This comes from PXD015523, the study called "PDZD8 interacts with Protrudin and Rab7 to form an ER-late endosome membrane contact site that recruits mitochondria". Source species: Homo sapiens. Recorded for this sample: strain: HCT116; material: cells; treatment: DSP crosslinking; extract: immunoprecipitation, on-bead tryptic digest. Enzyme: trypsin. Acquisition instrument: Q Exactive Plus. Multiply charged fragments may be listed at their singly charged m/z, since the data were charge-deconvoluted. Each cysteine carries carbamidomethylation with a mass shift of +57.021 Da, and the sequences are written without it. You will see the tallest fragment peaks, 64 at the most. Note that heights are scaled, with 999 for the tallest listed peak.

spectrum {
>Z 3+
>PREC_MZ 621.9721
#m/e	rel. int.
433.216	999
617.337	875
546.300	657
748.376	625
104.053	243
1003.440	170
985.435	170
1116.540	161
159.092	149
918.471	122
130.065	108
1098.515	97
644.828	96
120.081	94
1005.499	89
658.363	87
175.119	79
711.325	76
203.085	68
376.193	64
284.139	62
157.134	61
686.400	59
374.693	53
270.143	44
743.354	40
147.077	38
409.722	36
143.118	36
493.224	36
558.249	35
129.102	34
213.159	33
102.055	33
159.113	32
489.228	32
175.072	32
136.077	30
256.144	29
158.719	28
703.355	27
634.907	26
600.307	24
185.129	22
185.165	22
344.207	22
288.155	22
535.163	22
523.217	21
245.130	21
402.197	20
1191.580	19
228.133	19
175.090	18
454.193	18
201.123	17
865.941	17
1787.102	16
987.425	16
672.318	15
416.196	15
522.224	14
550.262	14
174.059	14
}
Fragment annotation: {"imm. M": 104.053, "a2": 147.077, "int AL-CO": 157.134, "imm. W": 159.092, "b2": 175.072, "int MA-CO": 175.090, "y1": 175.119, "int AL": 185.129, "int SL": 201.123, "int MA": 203.085, "int LN": 228.133, "int LM": 245.130, "int PW-CO": 256.144, "b3-H2O": 270.143, "int PW": 284.139, "b3": 288.155, "y7²⁺": 374.693, "y3": 376.193, "b4": 402.197, "y4-NH3": 416.196, "y4": 433.216, "b5": 489.228, "y5": 546.300, "b6-H2O": 558.249, "y6-NH3": 600.307, "y6": 617.337, "y12²⁺": 644.828, "int PWSGLM": 672.318, "y7": 748.376, "y9": 918.471, "b10-H2O": 985.435, "b10": 1003.440, "y10": 1005.499, "b11-H2O": 1098.515, "b11": 1116.540, "y11": 1191.580}
Matches:
  SSLNSSPWSGLMALGNSR (confident)
Modifications: none
Theoretical neutral mass: 1862.8945 Da
Matched intensity: 84%
Organism: Homo sapiens
Observed mass: 1862.894 Da
Residues whose order the peaks leave open: N16-S17